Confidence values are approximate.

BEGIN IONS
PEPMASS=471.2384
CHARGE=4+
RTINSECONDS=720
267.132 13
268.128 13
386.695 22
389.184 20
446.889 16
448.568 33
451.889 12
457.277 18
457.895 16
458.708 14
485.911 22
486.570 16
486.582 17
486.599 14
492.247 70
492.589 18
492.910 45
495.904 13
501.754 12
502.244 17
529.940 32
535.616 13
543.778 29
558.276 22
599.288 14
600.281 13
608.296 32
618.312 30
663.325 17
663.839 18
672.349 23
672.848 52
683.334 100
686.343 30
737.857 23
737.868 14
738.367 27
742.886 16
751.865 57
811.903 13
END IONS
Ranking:
#1 MKEAKDARYTNGHLFT (90%)
Modifications: none
Molecular formula: C82H128N24O25S
Mass error: +2.2 ppm
Matched intensity: 25%
Order not fixed by the main ion series: M1-K2, A4-G12, F15-T16
Matched peaks:
683.334 → b12²⁺
751.865 → b13²⁺
738.367 → y13-H2O²⁺
389.184 → b3
457.277 → int(KEAK)
811.903 → y14²⁺
267.132 → y2

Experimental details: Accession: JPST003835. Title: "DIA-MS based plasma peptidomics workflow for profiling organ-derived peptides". The sample was taken from Mus musculus. Recorded for this sample: material: hippocampus; extract: endogenous peptide extract. No protease digestion was performed before the peptides were measured. Tandem mass spectra were obtained on timsTOF HT.